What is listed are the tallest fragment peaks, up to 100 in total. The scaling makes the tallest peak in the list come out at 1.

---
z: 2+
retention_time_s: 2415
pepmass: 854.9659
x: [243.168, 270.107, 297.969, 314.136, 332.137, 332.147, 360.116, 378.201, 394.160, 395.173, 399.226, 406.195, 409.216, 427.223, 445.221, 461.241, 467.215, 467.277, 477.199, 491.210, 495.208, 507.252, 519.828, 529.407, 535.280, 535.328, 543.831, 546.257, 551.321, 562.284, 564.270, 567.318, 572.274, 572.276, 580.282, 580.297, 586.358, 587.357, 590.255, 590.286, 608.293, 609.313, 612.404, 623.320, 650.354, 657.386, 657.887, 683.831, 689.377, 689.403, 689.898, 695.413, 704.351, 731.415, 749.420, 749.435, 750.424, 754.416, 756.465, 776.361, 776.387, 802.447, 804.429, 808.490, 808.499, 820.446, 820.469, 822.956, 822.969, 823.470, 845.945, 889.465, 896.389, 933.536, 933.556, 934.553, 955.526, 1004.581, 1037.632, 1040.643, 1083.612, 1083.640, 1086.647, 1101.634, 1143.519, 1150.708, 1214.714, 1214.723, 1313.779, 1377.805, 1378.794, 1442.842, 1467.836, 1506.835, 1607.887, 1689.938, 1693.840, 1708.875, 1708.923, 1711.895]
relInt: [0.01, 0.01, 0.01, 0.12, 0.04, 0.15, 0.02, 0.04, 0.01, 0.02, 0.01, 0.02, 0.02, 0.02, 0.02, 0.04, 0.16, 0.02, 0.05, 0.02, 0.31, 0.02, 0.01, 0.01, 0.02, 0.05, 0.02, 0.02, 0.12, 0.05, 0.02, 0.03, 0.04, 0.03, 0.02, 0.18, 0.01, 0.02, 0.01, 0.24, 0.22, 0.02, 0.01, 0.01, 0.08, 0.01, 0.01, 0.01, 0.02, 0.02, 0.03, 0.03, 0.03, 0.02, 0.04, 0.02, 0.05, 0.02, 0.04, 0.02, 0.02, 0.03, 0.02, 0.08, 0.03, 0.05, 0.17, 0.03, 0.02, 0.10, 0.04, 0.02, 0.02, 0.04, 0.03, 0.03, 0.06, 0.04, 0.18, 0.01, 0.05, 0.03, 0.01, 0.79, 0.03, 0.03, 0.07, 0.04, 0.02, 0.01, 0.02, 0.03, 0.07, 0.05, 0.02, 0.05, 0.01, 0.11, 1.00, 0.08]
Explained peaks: 535.328: y4, 650.354: y5 +D, 749.420: y6 +V, 820.469: y7 +A, 933.536: y8 +I, 467.277: y8^2, 1004.581: y9 +A, 1101.634: y10 +P, 551.321: y10^2, 1214.714: y11 +L, 1377.805: y12 +Y, 689.403: y12^2, 1506.835: y13 +E, 1607.887: y14 +T, 804.429: y14^2, 332.147: b3 +TTE, 495.208: b4 +Y, 608.293: b5 +L, 776.387: b7 +PA, 889.465: b8 +I, 586.358: y5-64, 731.415: y6-18, 756.465: y7-64, 802.447: y7-18, 1037.632: y10-64, 1083.612: y10-18, 1313.779: y12-64, 314.136: b3-18, 477.199: b4-18, 590.286: b5-18, 467.215: a4, 580.297: a5, 822.969: precursor-64^2, 845.945: precursor-18^2, 1708.923: precursor, 394.160: int(TEY), 399.226: int(IAVD), 406.195: int(EYL), 567.318: int(PAIAVD)
Top hit: TTEYLPAIAVDKIM[Oxidation]K (confident, 99%)
Modified residues: oxidation on M14; Monoisotopic mass: 1707.9117 Da; Bonds covered: 11 of 14; Measured neutral mass: 1707.917 Da

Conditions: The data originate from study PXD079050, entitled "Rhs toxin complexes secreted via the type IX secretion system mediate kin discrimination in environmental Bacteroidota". The sample is from Chryseobacterium nematophagum. Peptides were produced with trypsin as the protease. The instrument used was timsTOF HT.